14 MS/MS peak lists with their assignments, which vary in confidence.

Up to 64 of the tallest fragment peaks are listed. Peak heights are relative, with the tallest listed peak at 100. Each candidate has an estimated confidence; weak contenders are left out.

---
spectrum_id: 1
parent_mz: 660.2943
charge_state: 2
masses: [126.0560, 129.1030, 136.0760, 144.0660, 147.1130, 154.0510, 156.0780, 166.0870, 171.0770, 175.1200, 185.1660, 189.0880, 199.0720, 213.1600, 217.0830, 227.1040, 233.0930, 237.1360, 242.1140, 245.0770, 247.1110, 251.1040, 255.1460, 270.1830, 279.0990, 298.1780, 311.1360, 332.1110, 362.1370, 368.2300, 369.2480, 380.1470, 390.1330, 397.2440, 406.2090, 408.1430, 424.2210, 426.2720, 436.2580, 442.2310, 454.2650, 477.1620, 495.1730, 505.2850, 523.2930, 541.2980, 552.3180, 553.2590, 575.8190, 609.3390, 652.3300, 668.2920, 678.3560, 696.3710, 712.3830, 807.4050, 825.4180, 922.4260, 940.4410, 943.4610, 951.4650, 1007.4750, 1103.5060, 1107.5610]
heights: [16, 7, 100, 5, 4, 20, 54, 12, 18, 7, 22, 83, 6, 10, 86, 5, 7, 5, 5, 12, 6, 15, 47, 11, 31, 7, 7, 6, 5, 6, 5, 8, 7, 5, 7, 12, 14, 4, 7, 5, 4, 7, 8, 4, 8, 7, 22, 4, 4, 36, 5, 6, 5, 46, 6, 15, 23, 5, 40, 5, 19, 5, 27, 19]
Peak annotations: nothing assigned
Interpretation: unknown

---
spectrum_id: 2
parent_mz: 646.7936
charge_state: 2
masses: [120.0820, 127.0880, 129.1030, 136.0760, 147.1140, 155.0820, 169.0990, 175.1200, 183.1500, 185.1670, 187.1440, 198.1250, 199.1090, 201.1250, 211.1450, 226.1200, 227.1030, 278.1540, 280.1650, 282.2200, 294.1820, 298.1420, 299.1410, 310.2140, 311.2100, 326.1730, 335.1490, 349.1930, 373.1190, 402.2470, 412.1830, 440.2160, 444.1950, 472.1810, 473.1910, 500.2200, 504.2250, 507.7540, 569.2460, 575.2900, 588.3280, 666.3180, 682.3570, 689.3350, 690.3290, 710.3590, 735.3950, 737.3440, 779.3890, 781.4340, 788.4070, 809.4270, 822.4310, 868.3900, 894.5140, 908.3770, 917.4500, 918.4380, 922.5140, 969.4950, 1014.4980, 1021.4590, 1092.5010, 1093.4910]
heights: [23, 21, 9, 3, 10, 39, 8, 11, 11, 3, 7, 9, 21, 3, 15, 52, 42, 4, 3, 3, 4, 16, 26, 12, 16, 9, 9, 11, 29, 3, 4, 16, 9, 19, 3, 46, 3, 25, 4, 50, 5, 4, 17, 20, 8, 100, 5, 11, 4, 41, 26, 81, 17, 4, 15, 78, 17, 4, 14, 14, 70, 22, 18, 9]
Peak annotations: nothing assigned
Interpretation: no confident match

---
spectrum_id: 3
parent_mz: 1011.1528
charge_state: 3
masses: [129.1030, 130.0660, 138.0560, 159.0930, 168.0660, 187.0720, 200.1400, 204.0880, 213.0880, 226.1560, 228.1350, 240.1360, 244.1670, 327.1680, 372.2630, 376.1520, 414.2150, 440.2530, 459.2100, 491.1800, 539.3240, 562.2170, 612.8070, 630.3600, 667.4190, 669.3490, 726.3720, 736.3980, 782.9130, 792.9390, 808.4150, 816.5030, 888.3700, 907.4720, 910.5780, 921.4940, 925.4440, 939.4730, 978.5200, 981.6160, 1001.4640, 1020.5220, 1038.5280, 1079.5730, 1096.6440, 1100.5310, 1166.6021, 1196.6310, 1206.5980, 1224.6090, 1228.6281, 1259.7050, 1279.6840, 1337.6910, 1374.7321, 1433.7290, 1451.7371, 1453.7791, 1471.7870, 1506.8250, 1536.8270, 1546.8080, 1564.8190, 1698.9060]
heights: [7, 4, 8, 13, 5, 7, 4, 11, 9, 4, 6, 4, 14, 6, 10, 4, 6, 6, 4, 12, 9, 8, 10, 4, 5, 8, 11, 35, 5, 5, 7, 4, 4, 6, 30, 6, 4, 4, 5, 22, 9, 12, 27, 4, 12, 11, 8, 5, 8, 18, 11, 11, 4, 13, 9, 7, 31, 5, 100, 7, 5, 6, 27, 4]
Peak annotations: nothing assigned
Interpretation: unknown

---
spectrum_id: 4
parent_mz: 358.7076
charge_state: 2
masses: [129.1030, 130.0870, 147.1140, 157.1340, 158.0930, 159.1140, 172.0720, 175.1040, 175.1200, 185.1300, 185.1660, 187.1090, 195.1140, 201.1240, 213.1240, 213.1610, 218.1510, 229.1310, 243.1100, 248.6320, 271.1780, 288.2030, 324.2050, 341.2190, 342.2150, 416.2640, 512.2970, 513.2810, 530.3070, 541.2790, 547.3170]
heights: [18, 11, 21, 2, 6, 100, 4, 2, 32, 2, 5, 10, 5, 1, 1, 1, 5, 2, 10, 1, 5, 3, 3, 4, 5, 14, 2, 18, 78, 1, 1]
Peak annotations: 175.1200: y1 | 288.2030: y2 | 416.2640: y4 | 530.3070: y5 | 187.1090: b2 | 158.0930: y1-NH3 | 271.1780: y2-NH3 | 342.2150: y3-NH3 | 513.2810: y5-NH3 | 159.1140: a2 | 157.1340: internal AI-CO | 172.0720: internal NG | 185.1300: internal AI | 243.1100: internal NGA
Interpretation: SVNGAIR - 75%

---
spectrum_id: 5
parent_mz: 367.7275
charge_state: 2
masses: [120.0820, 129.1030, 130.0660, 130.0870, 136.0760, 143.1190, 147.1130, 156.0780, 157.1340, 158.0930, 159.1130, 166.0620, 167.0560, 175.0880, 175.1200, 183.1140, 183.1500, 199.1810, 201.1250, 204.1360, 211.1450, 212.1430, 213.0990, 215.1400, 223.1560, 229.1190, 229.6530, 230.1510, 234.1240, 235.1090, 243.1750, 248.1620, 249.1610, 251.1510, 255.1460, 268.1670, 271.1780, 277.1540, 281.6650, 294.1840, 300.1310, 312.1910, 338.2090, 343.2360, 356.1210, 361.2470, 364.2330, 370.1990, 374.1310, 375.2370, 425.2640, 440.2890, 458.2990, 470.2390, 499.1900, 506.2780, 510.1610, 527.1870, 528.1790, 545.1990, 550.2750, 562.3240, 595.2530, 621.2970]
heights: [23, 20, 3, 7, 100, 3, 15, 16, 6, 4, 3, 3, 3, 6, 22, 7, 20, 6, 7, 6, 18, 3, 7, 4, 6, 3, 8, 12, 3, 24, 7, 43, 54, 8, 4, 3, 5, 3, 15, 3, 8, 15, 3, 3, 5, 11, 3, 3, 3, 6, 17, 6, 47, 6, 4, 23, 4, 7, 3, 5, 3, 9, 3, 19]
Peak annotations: nothing assigned
Interpretation: none found

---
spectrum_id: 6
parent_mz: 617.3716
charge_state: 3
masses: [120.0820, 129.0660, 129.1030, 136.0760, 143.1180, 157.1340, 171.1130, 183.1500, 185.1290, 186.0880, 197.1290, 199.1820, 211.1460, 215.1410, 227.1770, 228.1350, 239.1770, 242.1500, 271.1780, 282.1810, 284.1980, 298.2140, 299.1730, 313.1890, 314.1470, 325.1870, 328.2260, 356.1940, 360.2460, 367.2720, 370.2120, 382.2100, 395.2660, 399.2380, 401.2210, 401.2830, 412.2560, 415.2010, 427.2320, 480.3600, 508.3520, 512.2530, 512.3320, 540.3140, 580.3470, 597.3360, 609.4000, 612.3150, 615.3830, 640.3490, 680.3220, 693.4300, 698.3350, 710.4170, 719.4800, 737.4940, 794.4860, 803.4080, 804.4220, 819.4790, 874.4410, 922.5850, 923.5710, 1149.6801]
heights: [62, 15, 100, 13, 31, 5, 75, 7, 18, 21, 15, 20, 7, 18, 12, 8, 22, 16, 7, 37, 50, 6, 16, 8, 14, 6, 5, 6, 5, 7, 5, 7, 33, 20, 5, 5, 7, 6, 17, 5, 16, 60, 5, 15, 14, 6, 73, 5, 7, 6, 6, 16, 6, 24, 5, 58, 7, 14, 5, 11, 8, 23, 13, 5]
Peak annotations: nothing assigned
Interpretation: no confident match

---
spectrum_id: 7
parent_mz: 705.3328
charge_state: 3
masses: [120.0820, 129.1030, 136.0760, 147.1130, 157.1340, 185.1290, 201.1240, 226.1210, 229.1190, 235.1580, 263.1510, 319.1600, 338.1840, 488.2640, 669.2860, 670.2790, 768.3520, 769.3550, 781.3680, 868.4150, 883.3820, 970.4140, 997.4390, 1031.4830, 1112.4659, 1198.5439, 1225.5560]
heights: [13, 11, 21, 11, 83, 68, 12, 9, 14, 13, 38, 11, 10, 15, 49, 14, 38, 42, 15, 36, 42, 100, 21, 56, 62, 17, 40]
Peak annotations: nothing assigned
Interpretation: no reliable match

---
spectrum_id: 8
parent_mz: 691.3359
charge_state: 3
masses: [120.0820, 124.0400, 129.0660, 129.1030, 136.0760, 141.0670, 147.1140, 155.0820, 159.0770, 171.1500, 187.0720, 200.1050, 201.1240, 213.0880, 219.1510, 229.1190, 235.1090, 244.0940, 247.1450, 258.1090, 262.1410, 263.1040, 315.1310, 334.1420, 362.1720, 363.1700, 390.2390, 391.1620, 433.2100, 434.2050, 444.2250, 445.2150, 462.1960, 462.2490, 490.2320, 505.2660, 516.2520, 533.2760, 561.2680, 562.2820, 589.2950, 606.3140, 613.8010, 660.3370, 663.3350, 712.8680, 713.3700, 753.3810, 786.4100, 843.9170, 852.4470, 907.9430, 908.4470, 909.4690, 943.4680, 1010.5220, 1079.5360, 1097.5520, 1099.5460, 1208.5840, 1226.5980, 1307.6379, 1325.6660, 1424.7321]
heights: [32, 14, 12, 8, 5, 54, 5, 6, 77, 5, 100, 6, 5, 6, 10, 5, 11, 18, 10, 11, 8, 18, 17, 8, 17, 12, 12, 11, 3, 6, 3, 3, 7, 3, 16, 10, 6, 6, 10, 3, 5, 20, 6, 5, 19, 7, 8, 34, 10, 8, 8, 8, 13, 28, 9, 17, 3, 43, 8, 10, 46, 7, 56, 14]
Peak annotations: nothing assigned
Interpretation: unknown

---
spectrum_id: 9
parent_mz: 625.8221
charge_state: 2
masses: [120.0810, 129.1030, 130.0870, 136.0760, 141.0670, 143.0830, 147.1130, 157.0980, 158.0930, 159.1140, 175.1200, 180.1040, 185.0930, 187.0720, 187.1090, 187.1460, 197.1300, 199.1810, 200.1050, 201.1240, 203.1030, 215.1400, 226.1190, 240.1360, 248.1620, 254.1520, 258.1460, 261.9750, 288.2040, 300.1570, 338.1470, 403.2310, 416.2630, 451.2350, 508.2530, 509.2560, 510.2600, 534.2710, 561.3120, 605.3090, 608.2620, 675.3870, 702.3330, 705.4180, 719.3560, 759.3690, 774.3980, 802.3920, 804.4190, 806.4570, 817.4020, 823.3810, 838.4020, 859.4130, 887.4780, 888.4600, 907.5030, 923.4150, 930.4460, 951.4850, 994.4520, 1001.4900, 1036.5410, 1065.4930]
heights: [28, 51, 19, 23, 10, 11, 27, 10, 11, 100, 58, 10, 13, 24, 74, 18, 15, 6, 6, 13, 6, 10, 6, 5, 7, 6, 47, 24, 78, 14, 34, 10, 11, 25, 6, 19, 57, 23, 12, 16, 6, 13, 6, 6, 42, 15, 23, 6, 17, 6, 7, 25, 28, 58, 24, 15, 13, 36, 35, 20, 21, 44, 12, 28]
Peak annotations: 147.1130: y1 | 248.1620: y2 | 838.4020: y7 | 951.4850: y8 | 187.0720: b2 | 300.1570: b3 | 129.1030: y1-H2O | 130.0870: y1-NH3 | 774.3980: y7-CH4SO
Interpretation: EGIISQM[Oxidation]VETK - 65%

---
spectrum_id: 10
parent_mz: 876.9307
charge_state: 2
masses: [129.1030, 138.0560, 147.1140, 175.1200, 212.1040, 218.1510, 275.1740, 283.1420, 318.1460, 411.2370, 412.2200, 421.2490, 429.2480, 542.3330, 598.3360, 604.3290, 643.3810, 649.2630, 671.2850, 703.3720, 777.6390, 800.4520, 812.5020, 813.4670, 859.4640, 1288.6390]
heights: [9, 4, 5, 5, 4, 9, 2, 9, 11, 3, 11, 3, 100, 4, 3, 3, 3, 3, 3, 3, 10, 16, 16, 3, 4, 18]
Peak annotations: nothing assigned
Interpretation: none found

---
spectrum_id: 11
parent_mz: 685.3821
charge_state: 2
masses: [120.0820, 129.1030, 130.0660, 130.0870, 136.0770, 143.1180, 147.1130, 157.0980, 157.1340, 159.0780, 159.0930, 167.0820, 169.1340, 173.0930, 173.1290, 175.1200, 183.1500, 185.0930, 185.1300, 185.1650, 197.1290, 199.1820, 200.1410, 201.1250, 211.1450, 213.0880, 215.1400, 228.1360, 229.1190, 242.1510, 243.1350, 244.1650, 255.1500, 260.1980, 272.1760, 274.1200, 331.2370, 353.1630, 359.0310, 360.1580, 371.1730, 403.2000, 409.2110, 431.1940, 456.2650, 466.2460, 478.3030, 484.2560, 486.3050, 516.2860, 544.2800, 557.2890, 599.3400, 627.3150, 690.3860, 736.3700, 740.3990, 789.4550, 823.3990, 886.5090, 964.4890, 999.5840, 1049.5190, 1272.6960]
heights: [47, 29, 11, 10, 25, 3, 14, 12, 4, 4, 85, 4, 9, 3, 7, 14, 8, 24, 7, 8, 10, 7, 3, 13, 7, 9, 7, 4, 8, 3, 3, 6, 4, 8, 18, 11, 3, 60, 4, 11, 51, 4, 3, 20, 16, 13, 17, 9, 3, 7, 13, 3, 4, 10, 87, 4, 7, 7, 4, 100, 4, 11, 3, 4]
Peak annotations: nothing assigned
Interpretation: no confident match

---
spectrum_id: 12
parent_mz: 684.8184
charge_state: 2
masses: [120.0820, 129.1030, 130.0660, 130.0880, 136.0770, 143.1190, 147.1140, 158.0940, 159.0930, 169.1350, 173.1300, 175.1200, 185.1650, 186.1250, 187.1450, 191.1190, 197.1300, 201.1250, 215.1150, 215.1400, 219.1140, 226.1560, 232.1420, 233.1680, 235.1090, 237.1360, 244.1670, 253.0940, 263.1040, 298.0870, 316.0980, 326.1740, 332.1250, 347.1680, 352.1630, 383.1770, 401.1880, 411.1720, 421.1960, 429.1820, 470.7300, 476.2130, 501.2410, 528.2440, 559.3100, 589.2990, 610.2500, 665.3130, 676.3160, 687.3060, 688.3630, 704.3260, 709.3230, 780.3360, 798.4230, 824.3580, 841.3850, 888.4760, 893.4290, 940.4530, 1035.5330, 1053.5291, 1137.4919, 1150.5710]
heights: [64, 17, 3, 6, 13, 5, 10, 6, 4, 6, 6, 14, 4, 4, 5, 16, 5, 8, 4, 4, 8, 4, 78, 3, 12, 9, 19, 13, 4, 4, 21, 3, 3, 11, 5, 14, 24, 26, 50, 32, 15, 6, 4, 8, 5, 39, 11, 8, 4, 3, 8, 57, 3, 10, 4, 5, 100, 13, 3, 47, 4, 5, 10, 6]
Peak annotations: 175.1200: y1 | 232.1420: y2 | 347.1680: y3 | 1137.4919: b10 | 158.0940: y1-NH3 | 215.1150: y2-NH3 | 120.0820: F immonium
Interpretation: QVC[Carbamidomethyl]ISEGFTDGR - 25%

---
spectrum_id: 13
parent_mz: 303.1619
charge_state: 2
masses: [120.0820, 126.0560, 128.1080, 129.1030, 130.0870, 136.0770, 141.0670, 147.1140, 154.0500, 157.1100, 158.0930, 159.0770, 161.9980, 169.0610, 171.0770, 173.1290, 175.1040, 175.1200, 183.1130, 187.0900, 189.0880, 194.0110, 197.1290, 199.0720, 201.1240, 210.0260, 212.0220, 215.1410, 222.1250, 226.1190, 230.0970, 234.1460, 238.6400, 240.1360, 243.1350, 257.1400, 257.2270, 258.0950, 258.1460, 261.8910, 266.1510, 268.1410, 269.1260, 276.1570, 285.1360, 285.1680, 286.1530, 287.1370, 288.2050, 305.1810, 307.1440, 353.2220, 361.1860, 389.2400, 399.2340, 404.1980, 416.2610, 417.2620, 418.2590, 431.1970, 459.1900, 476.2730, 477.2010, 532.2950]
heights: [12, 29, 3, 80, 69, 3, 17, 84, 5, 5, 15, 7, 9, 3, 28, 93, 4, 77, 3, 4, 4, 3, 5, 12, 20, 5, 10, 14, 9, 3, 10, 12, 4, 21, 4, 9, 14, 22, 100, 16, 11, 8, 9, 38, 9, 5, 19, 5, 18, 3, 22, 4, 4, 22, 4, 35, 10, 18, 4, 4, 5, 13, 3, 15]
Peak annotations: nothing assigned
Interpretation: unknown

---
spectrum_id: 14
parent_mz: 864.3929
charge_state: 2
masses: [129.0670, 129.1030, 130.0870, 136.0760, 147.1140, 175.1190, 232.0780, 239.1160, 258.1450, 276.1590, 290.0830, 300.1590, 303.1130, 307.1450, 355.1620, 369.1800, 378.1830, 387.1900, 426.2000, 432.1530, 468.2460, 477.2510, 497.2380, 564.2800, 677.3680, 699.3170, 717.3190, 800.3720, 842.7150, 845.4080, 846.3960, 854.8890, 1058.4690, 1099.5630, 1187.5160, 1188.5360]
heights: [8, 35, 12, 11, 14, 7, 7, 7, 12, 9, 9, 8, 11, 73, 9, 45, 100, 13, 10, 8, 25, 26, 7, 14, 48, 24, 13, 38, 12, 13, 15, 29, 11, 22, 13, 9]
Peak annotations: nothing assigned
Interpretation: no confident match

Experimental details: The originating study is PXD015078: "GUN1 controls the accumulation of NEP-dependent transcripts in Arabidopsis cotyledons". Source species: Arabidopsis thaliana. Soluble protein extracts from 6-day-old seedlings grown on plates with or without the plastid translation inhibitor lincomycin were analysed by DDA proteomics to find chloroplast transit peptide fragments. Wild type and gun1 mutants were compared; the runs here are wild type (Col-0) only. Enzymatic digestion was performed using trypsin. The measurements were made on Q Exactive.